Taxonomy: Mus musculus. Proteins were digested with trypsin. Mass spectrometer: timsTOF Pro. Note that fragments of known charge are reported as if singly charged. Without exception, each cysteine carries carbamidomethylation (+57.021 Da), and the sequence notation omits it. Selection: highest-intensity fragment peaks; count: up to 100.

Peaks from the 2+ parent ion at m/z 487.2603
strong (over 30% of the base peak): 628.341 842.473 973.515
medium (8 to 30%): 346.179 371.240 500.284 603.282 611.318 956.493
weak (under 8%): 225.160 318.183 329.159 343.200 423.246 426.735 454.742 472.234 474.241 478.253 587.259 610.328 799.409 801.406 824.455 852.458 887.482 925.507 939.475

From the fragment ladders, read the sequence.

Converting the precursor at m/z 487.2603 (2+) to neutral mass gives 972.506 Da.

Reading the y ions from the C-terminus, with water plus a proton (19.018) as the start:
y ion 371.240: +352.222 = residues left unassigned
y ion 500.284: +129.044 = E
y ion 628.341: +128.057 = Q
y ion 842.473: +214.132 = a mass that would fit L/I + T
Delta (MH+ - last y): 131.04 = M

From a start of one proton (1.007), the b ions read from the N-terminal end:
b ion 346.179: +345.172 = residues left unassigned
b ion 474.241: +128.062 = Q
b ion 603.282: +129.041 = E
b ion 799.409: +196.127 = a mass that would fit P + V
Gap between the last b ion and the whole peptide (MH+, less water): 156.09 = R

Together the steps give M(214.132 Da)QE(196.127 Da)R, with each open stretch written as its mass.

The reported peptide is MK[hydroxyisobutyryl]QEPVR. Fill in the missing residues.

214.132 = K[hydroxyisobutyryl] (calculated 214.132)
196.127 = PV (calculated 196.121)
Peptide mass: 972.506 Da (calculated).

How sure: highly likely
Interpreted peaks: y(3) (371.240) | y(4) (500.284) | y(5) (628.341) | y(6) (842.473) | b(2) (346.179) | b(3) (474.241) | b(4) (603.282) | b(6) (799.409) | y(5)-H2O (610.328) | y(5)-NH3 (611.318) | a(2) (318.183) | p-H2O^2 (478.253) | p (973.515) | internal-K[hydroxyisobutyryl]Q (343.200)